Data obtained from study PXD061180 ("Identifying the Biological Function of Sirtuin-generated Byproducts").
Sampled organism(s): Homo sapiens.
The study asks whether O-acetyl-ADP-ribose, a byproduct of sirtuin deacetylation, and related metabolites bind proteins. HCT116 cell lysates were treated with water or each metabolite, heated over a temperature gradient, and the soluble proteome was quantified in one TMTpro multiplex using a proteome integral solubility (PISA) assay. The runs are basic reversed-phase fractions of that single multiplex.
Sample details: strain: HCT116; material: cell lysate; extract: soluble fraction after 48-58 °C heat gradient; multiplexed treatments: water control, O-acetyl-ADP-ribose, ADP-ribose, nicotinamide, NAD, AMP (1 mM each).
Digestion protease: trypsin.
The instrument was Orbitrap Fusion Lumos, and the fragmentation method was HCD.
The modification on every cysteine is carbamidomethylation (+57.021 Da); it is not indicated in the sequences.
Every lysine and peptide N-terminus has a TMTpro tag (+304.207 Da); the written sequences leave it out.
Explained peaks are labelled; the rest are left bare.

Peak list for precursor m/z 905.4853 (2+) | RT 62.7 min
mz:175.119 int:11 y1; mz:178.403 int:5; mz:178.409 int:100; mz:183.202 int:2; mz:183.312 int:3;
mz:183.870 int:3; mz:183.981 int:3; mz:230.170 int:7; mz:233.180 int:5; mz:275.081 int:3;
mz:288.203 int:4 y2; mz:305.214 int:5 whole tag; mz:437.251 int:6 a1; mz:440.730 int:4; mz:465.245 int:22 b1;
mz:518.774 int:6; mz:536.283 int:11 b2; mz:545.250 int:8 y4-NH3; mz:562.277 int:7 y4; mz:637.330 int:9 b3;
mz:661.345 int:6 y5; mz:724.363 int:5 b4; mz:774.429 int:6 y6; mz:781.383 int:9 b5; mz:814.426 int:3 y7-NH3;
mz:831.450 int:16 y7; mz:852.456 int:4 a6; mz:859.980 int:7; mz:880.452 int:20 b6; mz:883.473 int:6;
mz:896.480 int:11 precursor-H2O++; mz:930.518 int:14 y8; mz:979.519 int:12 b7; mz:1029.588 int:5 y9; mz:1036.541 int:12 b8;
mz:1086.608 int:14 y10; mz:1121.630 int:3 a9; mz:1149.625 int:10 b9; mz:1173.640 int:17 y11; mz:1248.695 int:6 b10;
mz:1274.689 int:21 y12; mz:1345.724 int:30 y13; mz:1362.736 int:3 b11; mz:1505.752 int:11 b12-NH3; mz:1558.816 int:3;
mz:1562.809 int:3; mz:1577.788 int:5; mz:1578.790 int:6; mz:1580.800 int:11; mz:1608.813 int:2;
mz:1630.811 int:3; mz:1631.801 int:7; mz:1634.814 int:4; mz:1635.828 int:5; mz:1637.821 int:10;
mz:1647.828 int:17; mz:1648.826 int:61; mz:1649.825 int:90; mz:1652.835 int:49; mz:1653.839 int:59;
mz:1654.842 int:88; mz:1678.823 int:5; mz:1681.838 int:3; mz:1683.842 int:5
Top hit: CATSGVVGLVNCLR
Est. probability: 99%
Molecular formula: C69[13C]7H133N21[15N]2O23S2 | Calculated monoisotopic mass: 1808.9562 Da | Precursor error: -0.1 ppm | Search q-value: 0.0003 | From protein: Fatty acid synthase (FASN, P49327) | Protein positions: 1448-1461 | Termini: one end was not made by the enzyme